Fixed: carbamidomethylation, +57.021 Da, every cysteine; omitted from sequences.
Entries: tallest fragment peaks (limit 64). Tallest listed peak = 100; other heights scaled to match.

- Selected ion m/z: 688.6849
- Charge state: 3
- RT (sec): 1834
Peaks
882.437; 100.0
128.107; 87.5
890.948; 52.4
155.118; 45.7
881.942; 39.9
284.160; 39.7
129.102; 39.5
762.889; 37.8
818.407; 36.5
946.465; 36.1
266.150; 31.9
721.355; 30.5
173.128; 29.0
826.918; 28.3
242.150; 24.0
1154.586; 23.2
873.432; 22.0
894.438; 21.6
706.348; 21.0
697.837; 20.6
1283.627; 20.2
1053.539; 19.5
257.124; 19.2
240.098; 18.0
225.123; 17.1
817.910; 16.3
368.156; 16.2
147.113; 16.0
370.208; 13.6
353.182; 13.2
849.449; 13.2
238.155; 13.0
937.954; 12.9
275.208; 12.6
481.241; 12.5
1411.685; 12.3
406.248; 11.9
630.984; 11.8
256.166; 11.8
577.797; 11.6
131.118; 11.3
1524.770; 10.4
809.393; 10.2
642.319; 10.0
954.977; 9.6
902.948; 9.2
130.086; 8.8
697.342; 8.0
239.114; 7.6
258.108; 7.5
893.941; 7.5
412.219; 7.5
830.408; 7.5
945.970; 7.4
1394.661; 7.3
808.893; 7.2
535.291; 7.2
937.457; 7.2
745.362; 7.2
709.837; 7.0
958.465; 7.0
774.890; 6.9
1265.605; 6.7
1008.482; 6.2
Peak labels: 128.107 -> a1, 129.102 -> y1-H2O, 130.086 -> y1-NH3, 147.113 -> y1, 240.098 -> internal-QE-H2O, 242.150 -> internal-QL, 256.166 -> a2, 257.124 -> internal-QQ, 258.108 -> internal-QE, 266.150 -> b2-H2O, 275.208 -> y2, 284.160 -> b2, 370.208 -> internal-QQL, 406.248 -> y3, 412.219 -> b3, 535.291 -> y4, 577.797 -> y10(2+), 642.319 -> y11(2+), 697.342 -> y12-H2O(2+), 697.837 -> y12-NH3(2+), 706.348 -> y12(2+), 721.355 -> y6, 762.889 -> y13(2+), 817.910 -> y14-H2O(2+), 818.407 -> y14-NH3(2+), 826.918 -> y14(2+), 849.449 -> y7, 881.942 -> y15-H2O(2+), 882.437 -> y15-NH3(2+), 890.948 -> y15(2+), 945.970 -> y16-H2O(2+), 946.465 -> y16-NH3(2+), 954.977 -> y16(2+), 1053.539 -> y9, 1154.586 -> y10, 1283.627 -> y11, 1394.661 -> y12-NH3, 1411.685 -> y12, 1524.770 -> y13
Interpretation: [Acetyl]-LQQQLQETGFKGEEMKK 65%
Neutral mass: 2063.033 Da

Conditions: organism=Prevotella intermedia ATCC 25611 = DSM 20706. Conditions of this sample: strain: ATCC 25611. Protease for the digest: trypsin. Mass spectrometer used: Orbitrap Fusion Lumos.